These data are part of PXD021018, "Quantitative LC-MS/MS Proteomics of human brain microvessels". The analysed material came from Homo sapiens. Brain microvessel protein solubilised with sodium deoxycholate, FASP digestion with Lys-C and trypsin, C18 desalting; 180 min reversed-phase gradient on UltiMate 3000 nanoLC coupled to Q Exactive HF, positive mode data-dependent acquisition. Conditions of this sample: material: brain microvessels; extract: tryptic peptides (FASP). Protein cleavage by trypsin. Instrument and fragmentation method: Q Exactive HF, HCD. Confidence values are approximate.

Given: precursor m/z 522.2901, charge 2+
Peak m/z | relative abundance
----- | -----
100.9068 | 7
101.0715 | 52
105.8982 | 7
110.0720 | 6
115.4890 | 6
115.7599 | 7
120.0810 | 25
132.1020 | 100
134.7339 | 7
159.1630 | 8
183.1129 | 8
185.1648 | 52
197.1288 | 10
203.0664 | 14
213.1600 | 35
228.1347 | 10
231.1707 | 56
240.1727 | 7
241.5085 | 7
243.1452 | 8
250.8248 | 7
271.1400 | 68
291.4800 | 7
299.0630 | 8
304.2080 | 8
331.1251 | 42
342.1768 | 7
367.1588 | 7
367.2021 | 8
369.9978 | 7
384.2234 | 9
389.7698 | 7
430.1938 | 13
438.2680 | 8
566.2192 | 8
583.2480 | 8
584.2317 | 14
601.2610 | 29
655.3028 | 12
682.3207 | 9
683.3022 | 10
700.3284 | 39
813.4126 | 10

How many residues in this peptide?
Its length is 10 residues.

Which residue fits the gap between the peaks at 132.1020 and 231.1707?
The difference is 99.0687, which corresponds to valine (V), residue mass 99.0684.

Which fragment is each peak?
- 132.1020: y1 +L
- 231.1707: y2 +V
- 203.0664: b2 +SD
- 331.1251: b3 +Q
- 430.1938: b4 +V
- 601.2610: b6 +NG
- 700.3284: b7 +V
- 813.4126: b8 +L
- 213.1600: y2-H2O
- 583.2480: b6-H2O
- 584.2317: b6-NH3
- 682.3207: b7-H2O
- 683.3022: b7-NH3
- 228.1347: internal QV
- 271.1400: internal VNG
- 342.1768: internal QVN
- 384.2234: internal NGVL
- 101.0715: Imm-Q

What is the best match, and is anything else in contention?
SDQVNGVLVL (confidence 0.99)

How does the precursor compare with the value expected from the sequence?
Against the calculated m/z of 522.2902, the error is -0.2 ppm.

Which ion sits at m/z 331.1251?
The ion at m/z 331.1251 is b3, corresponding to the first 3 residues (SDQ), charge 1+.

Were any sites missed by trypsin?
Count: 0.

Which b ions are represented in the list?
b2, b3, b4, b6, b7 and b8.